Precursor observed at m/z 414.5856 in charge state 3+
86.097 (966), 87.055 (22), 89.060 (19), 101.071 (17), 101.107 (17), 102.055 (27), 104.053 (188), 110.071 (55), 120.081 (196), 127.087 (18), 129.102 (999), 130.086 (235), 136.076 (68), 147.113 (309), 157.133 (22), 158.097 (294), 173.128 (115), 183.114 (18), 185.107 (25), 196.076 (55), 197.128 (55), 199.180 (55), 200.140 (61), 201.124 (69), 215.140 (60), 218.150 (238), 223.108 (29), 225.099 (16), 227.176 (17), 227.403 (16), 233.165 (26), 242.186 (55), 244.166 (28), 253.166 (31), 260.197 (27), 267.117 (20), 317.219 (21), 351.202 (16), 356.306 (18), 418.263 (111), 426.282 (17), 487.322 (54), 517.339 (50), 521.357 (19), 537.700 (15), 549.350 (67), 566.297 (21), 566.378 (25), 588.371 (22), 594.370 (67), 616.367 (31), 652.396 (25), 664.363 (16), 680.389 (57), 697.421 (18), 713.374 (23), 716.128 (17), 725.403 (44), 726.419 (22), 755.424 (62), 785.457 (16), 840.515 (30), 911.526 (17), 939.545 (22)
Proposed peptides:
* (+57.02)-VLRPAMVSIAK (fair)
Annotation:
| m/z | ion |
|---|---|
| 86.10 | imm. L/I |
| 101.11 | imm. K |
| 104.05 | imm. M |
| 129.10 | a1 |
| 130.09 | y1-NH3 |
| 147.11 | y1 |
| 200.14 | y2-H2O |
| 201.12 | y2-NH3 |
| 218.15 | y2 |
| 242.19 | a2 |
| 253.17 | b4-H2O++ |
| 351.20 | y7-H2O++ |
| 418.26 | y4 |
| 426.28 | b3 |
| 517.34 | y5 |
| 566.38 | a5 |
| 594.37 | b5 |
| 697.42 | a6 |
| 725.40 | b6 |
| 911.53 | b8 |

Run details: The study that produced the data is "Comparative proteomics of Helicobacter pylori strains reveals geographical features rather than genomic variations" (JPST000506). Conditions of this sample: organism: Helicobacter pylori. Digested with trypsin.